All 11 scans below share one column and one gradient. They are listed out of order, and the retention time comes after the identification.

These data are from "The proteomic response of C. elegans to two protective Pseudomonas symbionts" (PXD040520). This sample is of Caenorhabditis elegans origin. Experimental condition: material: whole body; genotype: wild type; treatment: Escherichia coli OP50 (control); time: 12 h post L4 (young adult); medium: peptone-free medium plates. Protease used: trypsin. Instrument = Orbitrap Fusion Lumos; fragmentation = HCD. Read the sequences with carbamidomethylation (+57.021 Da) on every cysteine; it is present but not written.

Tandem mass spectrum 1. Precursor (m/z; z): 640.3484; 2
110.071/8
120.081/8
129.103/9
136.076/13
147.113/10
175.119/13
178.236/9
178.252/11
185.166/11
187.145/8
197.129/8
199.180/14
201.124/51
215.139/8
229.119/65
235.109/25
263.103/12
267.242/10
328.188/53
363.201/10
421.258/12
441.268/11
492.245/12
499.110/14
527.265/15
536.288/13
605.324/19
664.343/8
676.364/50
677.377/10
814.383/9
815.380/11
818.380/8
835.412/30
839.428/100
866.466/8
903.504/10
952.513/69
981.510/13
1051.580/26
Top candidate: DIVLYALESTR
Match probability: 99%
Fragment ions:
110.071/8 = none
120.081/8 = none
129.103/9 = none
136.076/13 = Y immonium
147.113/10 = none
175.119/13 = y1
178.236/9 = none
178.252/11 = none
185.166/11 = none
187.145/8 = none
197.129/8 = none
199.180/14 = none
201.124/51 = a2
215.139/8 = none
229.119/65 = b2
235.109/25 = YA internal
263.103/12 = none
267.242/10 = none
328.188/53 = b3
363.201/10 = y3
421.258/12 = none
441.268/11 = b4
492.245/12 = y4
499.110/14 = none
527.265/15 = none
536.288/13 = none
605.324/19 = y5
664.343/8 = none
676.364/50 = y6
677.377/10 = none
814.383/9 = none
815.380/11 = none
818.380/8 = none
835.412/30 = none
839.428/100 = y7
866.466/8 = none
903.504/10 = none
952.513/69 = y8
981.510/13 = none
1051.580/26 = y9
Retention time: 131.6 min

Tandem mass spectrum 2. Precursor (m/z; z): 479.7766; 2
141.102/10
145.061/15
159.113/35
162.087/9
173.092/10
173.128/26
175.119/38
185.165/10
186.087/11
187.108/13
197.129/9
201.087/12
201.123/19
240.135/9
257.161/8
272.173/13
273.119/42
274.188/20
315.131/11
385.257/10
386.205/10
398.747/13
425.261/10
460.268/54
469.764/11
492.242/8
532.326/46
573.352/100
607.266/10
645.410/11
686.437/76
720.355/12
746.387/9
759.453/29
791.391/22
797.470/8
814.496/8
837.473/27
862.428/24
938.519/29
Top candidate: SGQILWVR
Match probability: 99%
Fragment ions:
141.102/10 = none
145.061/15 = b2
159.113/35 = none
162.087/9 = none
173.092/10 = none
173.128/26 = none
175.119/38 = y1
185.165/10 = none
186.087/11 = GQ internal
187.108/13 = none
197.129/9 = none
201.087/12 = none
201.123/19 = none
240.135/9 = none
257.161/8 = y2-NH3
272.173/13 = none
273.119/42 = b3
274.188/20 = y2
315.131/11 = none
385.257/10 = none
386.205/10 = b4
398.747/13 = none
425.261/10 = none
460.268/54 = y3
469.764/11 = none
492.242/8 = none
532.326/46 = none
573.352/100 = y4
607.266/10 = none
645.410/11 = none
686.437/76 = y5
720.355/12 = none
746.387/9 = none
759.453/29 = none
791.391/22 = none
797.470/8 = y6-NH3
814.496/8 = y6
837.473/27 = none
862.428/24 = none
938.519/29 = none
Retention time: 88.2 min

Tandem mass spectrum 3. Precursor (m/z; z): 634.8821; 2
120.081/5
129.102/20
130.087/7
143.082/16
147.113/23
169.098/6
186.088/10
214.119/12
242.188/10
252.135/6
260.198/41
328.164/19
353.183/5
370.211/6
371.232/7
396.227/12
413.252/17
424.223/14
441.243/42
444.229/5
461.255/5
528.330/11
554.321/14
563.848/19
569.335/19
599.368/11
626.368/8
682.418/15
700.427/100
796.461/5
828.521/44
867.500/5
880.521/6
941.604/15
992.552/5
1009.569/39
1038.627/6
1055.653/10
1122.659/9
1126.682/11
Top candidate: AAANLKPTLEIK
Match probability: 99%
Fragment ions:
120.081/5 = none
129.102/20 = y1-H2O
130.087/7 = y1-NH3
143.082/16 = b2
147.113/23 = y1
169.098/6 = none
186.088/10 = AN internal
214.119/12 = b3
242.188/10 = y2-H2O
252.135/6 = none
260.198/41 = y2
328.164/19 = b4
353.183/5 = none
370.211/6 = AANL internal
371.232/7 = y3-H2O
396.227/12 = none
413.252/17 = a5
424.223/14 = b5-NH3
441.243/42 = b5
444.229/5 = none
461.255/5 = none
528.330/11 = y9 2+
554.321/14 = PTLEI internal
563.848/19 = y10 2+
569.335/19 = b6
599.368/11 = y11 2+
626.368/8 = p-NH3 2+
682.418/15 = y6-H2O
700.427/100 = y6
796.461/5 = none
828.521/44 = y7
867.500/5 = none
880.521/6 = b9
941.604/15 = y8
992.552/5 = b10-NH3
1009.569/39 = b10
1038.627/6 = y9-NH3
1055.653/10 = y9
1122.659/9 = b11
1126.682/11 = y10
Retention time: 63.5 min

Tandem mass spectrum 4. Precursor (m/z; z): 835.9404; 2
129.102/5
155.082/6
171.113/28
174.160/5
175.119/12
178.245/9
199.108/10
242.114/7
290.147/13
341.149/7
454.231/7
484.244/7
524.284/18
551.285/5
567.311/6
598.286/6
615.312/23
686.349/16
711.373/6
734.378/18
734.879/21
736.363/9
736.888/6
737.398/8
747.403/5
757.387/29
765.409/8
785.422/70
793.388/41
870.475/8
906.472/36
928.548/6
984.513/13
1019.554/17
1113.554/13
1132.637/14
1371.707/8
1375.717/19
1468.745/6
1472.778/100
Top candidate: TPPGGELIIGPDVSYR
Match probability: 99%
Fragment ions:
129.102/5 = none
155.082/6 = PG internal
171.113/28 = a2
174.160/5 = none
175.119/12 = y1
178.245/9 = none
199.108/10 = b2
242.114/7 = none
290.147/13 = none
341.149/7 = PGGE internal
454.231/7 = PGGEL internal
484.244/7 = none
524.284/18 = y4
551.285/5 = PPGGEL internal
567.311/6 = PGGELI internal
598.286/6 = none
615.312/23 = none
686.349/16 = none
711.373/6 = none
734.378/18 = none
734.879/21 = none
736.363/9 = y6
736.888/6 = y14 2+
737.398/8 = none
747.403/5 = b8-H2O
757.387/29 = none
765.409/8 = b8
785.422/70 = y15 2+
793.388/41 = y7
870.475/8 = none
906.472/36 = y8
928.548/6 = none
984.513/13 = none
1019.554/17 = y9
1113.554/13 = none
1132.637/14 = y10
1371.707/8 = none
1375.717/19 = y13
1468.745/6 = none
1472.778/100 = y14
Likely interfering peptide: MAPGSLENLAAPIDDR, 2+, precursor 835.41. Ions: y2 290.147, y5 615.312, y6 686.349, y7 757.387, y8 870.475, y9 984.513, y10 1113.554
Retention time: 113.3 min

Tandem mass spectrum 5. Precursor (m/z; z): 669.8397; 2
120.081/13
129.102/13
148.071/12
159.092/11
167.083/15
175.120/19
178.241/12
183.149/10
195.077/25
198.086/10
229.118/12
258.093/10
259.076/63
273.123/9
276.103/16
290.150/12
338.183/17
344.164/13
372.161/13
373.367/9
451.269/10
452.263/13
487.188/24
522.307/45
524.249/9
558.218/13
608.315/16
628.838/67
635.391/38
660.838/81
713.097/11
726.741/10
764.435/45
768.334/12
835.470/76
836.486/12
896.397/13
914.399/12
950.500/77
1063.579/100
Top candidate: QM[+15.9949]LDAEIAIYR
Match probability: 99%
Fragment ions:
120.081/13 = none
129.102/13 = none
148.071/12 = none
159.092/11 = none
167.083/15 = none
175.120/19 = y1
178.241/12 = none
183.149/10 = none
195.077/25 = none
198.086/10 = none
229.118/12 = LD internal
258.093/10 = b2-H2O
259.076/63 = b2-NH3
273.123/9 = none
276.103/16 = b2
290.150/12 = none
338.183/17 = y2
344.164/13 = none
372.161/13 = b3-NH3
373.367/9 = none
451.269/10 = y3
452.263/13 = none
487.188/24 = b4-NH3
522.307/45 = y4
524.249/9 = none
558.218/13 = none
608.315/16 = none
628.838/67 = none
635.391/38 = y5
660.838/81 = p-H2O 2+
713.097/11 = none
726.741/10 = none
764.435/45 = y6
768.334/12 = none
835.470/76 = y7
836.486/12 = none
896.397/13 = none
914.399/12 = none
950.500/77 = y8
1063.579/100 = y9
Retention time: 100.3 min

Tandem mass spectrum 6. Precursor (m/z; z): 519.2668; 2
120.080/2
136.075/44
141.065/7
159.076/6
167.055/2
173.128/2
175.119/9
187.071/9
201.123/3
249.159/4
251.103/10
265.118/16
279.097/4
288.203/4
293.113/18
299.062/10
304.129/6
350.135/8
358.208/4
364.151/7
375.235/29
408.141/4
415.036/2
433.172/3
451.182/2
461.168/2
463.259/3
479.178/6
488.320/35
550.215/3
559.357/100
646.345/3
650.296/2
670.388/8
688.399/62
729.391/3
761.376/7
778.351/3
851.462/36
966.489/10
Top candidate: ADYEAISIR
Match probability: 99%
Fragment ions:
120.080/2 = none
136.075/44 = Y immonium
141.065/7 = none
159.076/6 = a2
167.055/2 = none
173.128/2 = IS-CO internal
175.119/9 = y1
187.071/9 = b2
201.123/3 = IS internal
249.159/4 = none
251.103/10 = DY-CO internal
265.118/16 = YE-CO internal
279.097/4 = DY internal
288.203/4 = y2
293.113/18 = YE internal
299.062/10 = none
304.129/6 = none
350.135/8 = b3
358.208/4 = y3-NH3
364.151/7 = YEA internal
375.235/29 = y3
408.141/4 = DYE internal
415.036/2 = none
433.172/3 = none
451.182/2 = a4
461.168/2 = b4-H2O
463.259/3 = none
479.178/6 = b4
488.320/35 = y4
550.215/3 = b5
559.357/100 = y5
646.345/3 = none
650.296/2 = none
670.388/8 = y6-H2O
688.399/62 = y6
729.391/3 = none
761.376/7 = none
778.351/3 = none
851.462/36 = y7
966.489/10 = y8
Retention time: 77.0 min

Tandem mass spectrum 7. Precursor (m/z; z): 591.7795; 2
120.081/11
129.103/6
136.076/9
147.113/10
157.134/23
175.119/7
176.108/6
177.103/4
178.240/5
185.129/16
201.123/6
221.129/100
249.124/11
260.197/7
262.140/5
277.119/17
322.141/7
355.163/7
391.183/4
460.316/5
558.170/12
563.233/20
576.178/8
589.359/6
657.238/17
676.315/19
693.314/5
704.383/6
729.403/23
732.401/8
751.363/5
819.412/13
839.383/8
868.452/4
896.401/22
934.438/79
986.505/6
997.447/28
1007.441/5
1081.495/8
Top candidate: TFDDDETVIK
Match probability: 99%
Fragment ions:
120.081/11 = F immonium
129.103/6 = y1-H2O
136.076/9 = none
147.113/10 = y1
157.134/23 = none
175.119/7 = none
176.108/6 = none
177.103/4 = none
178.240/5 = none
185.129/16 = none
201.123/6 = TV internal
221.129/100 = a2
249.124/11 = b2
260.197/7 = y2
262.140/5 = none
277.119/17 = none
322.141/7 = none
355.163/7 = none
391.183/4 = none
460.316/5 = y4
558.170/12 = none
563.233/20 = none
576.178/8 = none
589.359/6 = y5
657.238/17 = none
676.315/19 = none
693.314/5 = none
704.383/6 = y6
729.403/23 = none
732.401/8 = none
751.363/5 = none
819.412/13 = y7
839.383/8 = none
868.452/4 = none
896.401/22 = none
934.438/79 = y8
986.505/6 = none
997.447/28 = none
1007.441/5 = none
1081.495/8 = none
Likely interfering peptide: ALTGYLGDEDK, 2+, precursor 591.29. Ions: b2 185.129, y2 262.140, y3 391.183, y5 563.233, y6 676.315, y7 839.383, y8 896.401, y9 997.447
Retention time: 73.6 min

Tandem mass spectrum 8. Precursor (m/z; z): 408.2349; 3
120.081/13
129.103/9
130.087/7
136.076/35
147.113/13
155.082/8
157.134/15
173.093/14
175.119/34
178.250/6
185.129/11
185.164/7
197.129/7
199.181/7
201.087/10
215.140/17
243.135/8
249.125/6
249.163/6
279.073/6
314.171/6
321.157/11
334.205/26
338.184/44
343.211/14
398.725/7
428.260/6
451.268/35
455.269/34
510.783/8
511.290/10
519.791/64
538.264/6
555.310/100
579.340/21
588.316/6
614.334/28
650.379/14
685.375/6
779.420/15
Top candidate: IAEIEAPRPAR
Match probability: 99%
Fragment ions:
120.081/13 = none
129.103/9 = none
130.087/7 = none
136.076/35 = none
147.113/13 = none
155.082/8 = none
157.134/15 = a2
173.093/14 = AE-CO internal
175.119/34 = y1
178.250/6 = none
185.129/11 = b2
185.164/7 = none
197.129/7 = none
199.181/7 = none
201.087/10 = AE internal
215.140/17 = EI-CO internal
243.135/8 = EI internal
249.125/6 = none
249.163/6 = none
279.073/6 = none
314.171/6 = b3
321.157/11 = none
334.205/26 = y6 2+
338.184/44 = none
343.211/14 = y3
398.725/7 = y7 2+
428.260/6 = none
451.268/35 = none
455.269/34 = y8 2+
510.783/8 = y9-H2O 2+
511.290/10 = none
519.791/64 = y9 2+
538.264/6 = none
555.310/100 = y10 2+
579.340/21 = y5-NH3
588.316/6 = none
614.334/28 = none
650.379/14 = y6-NH3
685.375/6 = none
779.420/15 = y7-NH3
Retention time: 49.5 min

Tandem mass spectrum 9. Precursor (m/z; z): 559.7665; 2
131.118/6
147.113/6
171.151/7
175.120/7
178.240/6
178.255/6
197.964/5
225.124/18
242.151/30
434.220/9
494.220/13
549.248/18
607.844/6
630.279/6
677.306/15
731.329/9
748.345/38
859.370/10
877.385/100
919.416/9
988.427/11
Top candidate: LQEAQDCVR
Match probability: 99%
Fragment ions:
131.118/6 = none
147.113/6 = none
171.151/7 = none
175.120/7 = y1
178.240/6 = none
178.255/6 = none
197.964/5 = none
225.124/18 = b2-NH3
242.151/30 = b2
434.220/9 = y3
494.220/13 = y8-H2O 2+
549.248/18 = y4
607.844/6 = none
630.279/6 = none
677.306/15 = y5
731.329/9 = none
748.345/38 = y6
859.370/10 = y7-H2O
877.385/100 = y7
919.416/9 = none
988.427/11 = y8-NH3
Retention time: 30.4 min

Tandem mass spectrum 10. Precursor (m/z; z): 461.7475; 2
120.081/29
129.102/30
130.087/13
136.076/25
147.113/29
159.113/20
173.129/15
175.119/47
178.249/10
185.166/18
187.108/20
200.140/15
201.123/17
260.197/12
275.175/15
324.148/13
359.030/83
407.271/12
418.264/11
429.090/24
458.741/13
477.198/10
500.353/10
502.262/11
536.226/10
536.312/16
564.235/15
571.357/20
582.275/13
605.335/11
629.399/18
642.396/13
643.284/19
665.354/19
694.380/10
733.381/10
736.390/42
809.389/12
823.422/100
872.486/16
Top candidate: VSAEEFLK
Match probability: 99%
Fragment ions:
120.081/29 = F immonium
129.102/30 = y1-H2O
130.087/13 = y1-NH3
136.076/25 = none
147.113/29 = y1
159.113/20 = a2
173.129/15 = none
175.119/47 = none
178.249/10 = none
185.166/18 = none
187.108/20 = b2
200.140/15 = none
201.123/17 = none
260.197/12 = y2
275.175/15 = none
324.148/13 = none
359.030/83 = none
407.271/12 = y3
418.264/11 = none
429.090/24 = none
458.741/13 = none
477.198/10 = AEEF internal
500.353/10 = none
502.262/11 = none
536.226/10 = none
536.312/16 = y4
564.235/15 = none
571.357/20 = none
582.275/13 = none
605.335/11 = none
629.399/18 = none
642.396/13 = none
643.284/19 = none
665.354/19 = y5
694.380/10 = none
733.381/10 = none
736.390/42 = y6
809.389/12 = none
823.422/100 = y7
872.486/16 = none
Retention time: 82.2 min

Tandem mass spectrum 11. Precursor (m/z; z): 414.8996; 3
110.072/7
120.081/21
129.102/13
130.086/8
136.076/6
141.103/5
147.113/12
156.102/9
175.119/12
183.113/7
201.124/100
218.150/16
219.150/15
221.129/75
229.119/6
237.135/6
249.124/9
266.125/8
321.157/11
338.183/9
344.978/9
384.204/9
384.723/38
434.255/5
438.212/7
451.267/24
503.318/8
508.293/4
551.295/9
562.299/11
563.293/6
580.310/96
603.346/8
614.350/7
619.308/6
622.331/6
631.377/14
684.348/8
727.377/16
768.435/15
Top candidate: DIFVHQTAIAK
Match probability: 99%
Fragment ions:
110.072/7 = H immonium
120.081/21 = F immonium
129.102/13 = y1-H2O
130.086/8 = y1-NH3
136.076/6 = none
141.103/5 = none
147.113/12 = y1
156.102/9 = none
175.119/12 = none
183.113/7 = none
201.124/100 = a2
218.150/16 = y2
219.150/15 = none
221.129/75 = none
229.119/6 = b2
237.135/6 = none
249.124/9 = none
266.125/8 = none
321.157/11 = none
338.183/9 = none
344.978/9 = none
384.204/9 = FVH internal
384.723/38 = y7 2+
434.255/5 = y8 2+
438.212/7 = HQTA internal
451.267/24 = none
503.318/8 = y5
508.293/4 = none
551.295/9 = none
562.299/11 = none
563.293/6 = none
580.310/96 = none
603.346/8 = none
614.350/7 = y6-NH3
619.308/6 = none
622.331/6 = none
631.377/14 = y6
684.348/8 = none
727.377/16 = none
768.435/15 = y7
Retention time: 70.6 min